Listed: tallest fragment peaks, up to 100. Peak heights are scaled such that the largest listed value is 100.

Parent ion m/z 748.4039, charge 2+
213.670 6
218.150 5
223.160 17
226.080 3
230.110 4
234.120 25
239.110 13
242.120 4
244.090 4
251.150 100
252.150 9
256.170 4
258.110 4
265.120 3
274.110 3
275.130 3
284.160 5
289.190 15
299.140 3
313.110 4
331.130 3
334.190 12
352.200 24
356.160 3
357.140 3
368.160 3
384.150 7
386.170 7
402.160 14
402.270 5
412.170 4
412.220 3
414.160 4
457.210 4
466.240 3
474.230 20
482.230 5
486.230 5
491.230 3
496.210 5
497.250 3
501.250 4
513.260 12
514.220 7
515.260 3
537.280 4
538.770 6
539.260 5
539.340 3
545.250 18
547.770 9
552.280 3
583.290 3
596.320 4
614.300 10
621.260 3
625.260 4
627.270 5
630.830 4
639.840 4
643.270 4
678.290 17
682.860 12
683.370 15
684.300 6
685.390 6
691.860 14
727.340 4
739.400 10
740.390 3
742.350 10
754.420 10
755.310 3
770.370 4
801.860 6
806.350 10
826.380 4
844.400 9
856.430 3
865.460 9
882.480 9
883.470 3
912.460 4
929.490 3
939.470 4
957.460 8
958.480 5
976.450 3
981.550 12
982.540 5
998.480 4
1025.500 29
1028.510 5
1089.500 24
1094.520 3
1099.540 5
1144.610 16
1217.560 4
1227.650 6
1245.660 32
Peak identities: {"218.150": "y2", "289.190": "y3", "402.270": "y4", "539.340": "y5", "683.370": "y7", "754.420": "y8", "882.480": "y9", "981.550": "y10", "1144.610": "y11", "1245.660": "y12", "691.860": "y13++", "251.150": "b2", "352.200": "b3", "515.260": "b4", "957.460": "b9", "1094.520": "b10", "547.770": "b10++", "639.840": "b12++", "865.460": "y9-NH3", "1227.650": "y12-H2O", "682.860": "y13-H2O++", "334.190": "b3-H2O", "497.250": "b4-H2O", "596.320": "b5-H2O", "939.470": "b9-H2O", "538.770": "b10-H2O++", "539.260": "b10-NH3++", "630.830": "b12-H2O++", "739.400": "prec-H2O++", "265.120": "TY internal"}
Call: IHTYVQAGSHIAAK 0.99
Chemical formula: C67H106N20O19
Calculated mass: 1494.7943 Da
Explained intensity: 44%
Cleavages seen: 11 of 13
Protein: Catalase (Cat, P04762)
Location: 509-522
Protein's organism: Rattus norvegicus
Observed mass: 1494.793 Da
Specificity: one end was not made by the enzyme
Order not fixed by the main ion series: G8-S9, A13-K14

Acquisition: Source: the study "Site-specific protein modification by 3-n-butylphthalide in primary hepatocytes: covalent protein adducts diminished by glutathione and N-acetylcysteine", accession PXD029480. The sample was taken from Rattus norvegicus. Protein digestion was performed with trypsin. Mass spectrometer used: Q Exactive HF-X.